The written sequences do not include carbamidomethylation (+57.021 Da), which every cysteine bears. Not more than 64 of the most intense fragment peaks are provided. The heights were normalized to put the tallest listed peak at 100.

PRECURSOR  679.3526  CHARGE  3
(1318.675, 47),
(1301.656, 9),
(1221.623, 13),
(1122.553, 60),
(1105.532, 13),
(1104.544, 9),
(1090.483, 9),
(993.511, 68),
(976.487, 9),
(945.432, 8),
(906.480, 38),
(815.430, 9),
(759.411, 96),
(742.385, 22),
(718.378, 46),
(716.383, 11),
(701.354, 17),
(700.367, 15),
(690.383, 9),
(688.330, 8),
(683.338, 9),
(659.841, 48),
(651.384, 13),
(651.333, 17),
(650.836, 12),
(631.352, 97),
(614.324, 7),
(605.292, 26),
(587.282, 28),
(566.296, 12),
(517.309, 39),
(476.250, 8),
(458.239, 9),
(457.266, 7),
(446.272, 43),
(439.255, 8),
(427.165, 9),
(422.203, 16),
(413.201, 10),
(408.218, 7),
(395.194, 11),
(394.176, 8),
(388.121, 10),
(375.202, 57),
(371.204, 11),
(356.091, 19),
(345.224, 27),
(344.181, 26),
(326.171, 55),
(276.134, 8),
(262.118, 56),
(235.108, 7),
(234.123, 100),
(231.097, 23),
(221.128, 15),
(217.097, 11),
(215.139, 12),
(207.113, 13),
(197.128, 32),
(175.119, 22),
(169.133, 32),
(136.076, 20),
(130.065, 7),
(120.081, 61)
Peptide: NFITELPVESFQNATGLR
Certainty: 99%
Monoisotopic mass: 2035.0375 Da
Mass error: -0.7 ppm
Protein: Prolargin (PRELP, P51888)
Peptide ends: one end was not made by the enzyme
What each peak is:
(1318.675, 47) y12,
(1301.656, 9) y12-NH3,
(1221.623, 13) y11,
(1122.553, 60) y10,
(1105.532, 13) y10-NH3,
(1104.544, 9) y10-H2O,
(1090.483, 9) unassigned,
(993.511, 68) y9,
(976.487, 9) y9-NH3,
(945.432, 8) unassigned,
(906.480, 38) y8,
(815.430, 9) b7,
(759.411, 96) y7,
(742.385, 22) y7-NH3,
(718.378, 46) b6,
(716.383, 11) y13²⁺,
(701.354, 17) b6-NH3,
(700.367, 15) b6-H2O,
(690.383, 9) a6,
(688.330, 8) internal PVESFQ,
(683.338, 9) unassigned,
(659.841, 48) y12²⁺,
(651.384, 13) unassigned,
(651.333, 17) y12-NH3²⁺,
(650.836, 12) y12-H2O²⁺,
(631.352, 97) y6,
(614.324, 7) y6-NH3,
(605.292, 26) b5,
(587.282, 28) b5-H2O,
(566.296, 12) unassigned,
(517.309, 39) y5,
(476.250, 8) b4,
(458.239, 9) b4-H2O,
(457.266, 7) internal ITEL,
(446.272, 43) y4,
(439.255, 8) internal ELPV,
(427.165, 9) unassigned,
(422.203, 16) unassigned,
(413.201, 10) internal PVES,
(408.218, 7) unassigned,
(395.194, 11) unassigned,
(394.176, 8) unassigned,
(388.121, 10) unassigned,
(375.202, 57) b3,
(371.204, 11) y7-H2O²⁺,
(356.091, 19) unassigned,
(345.224, 27) y3,
(344.181, 26) internal ITE,
(326.171, 55) internal PVE,
(276.134, 8) internal FQ,
(262.118, 56) b2,
(235.108, 7) internal SF,
(234.123, 100) a2,
(231.097, 23) internal TE,
(221.128, 15) unassigned,
(217.097, 11) internal SF-H2O,
(215.139, 12) internal IT,
(207.113, 13) internal SF-CO,
(197.128, 32) internal PV,
(175.119, 22) y1,
(169.133, 32) internal PV-CO,
(136.076, 20) unassigned,
(130.065, 7) unassigned,
(120.081, 61) imm. F

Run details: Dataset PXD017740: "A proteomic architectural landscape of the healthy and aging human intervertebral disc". The sample material stems from Homo sapiens. Digested with trypsin. Fragmentation: HCD; instrument: Orbitrap Fusion Lumos.